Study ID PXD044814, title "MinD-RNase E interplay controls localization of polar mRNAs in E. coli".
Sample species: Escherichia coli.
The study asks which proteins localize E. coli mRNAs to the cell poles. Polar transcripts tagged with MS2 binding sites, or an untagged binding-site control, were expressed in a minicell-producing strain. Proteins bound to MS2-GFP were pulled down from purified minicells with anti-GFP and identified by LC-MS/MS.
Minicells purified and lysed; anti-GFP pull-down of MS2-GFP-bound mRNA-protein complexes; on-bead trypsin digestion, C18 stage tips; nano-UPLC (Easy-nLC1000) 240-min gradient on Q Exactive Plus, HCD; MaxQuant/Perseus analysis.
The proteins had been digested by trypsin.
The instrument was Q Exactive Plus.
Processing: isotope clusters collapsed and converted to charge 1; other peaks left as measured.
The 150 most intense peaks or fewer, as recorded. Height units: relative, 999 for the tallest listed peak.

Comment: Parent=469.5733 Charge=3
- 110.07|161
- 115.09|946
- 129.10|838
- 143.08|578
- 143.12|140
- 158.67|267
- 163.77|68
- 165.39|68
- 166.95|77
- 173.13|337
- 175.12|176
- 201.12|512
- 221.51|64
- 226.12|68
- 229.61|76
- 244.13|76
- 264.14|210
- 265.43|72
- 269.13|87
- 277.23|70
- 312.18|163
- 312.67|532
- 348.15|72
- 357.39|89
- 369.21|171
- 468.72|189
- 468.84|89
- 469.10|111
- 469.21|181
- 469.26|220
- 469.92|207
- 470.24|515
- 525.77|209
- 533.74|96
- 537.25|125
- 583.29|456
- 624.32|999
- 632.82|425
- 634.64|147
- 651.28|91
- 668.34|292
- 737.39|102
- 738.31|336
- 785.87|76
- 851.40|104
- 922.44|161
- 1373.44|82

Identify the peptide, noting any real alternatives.
  AAVDKALSNNM[+15.9949]TR - 0.99

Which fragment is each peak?
a2	115.09
b2	143.08
internal LS-28	173.13
y1	175.12
internal LS	201.12
internal DK	244.13
y4(2+)	269.13
y9(2+)	525.77
y4	537.25
y10(2+)	583.29
y11(2+)	632.82
y5	651.28
y12(2+)	668.34
y6	738.31
y7	851.40
y8	922.44

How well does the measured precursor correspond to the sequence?
The mass error is -0.2 ppm, as the calculated m/z is 469.5734.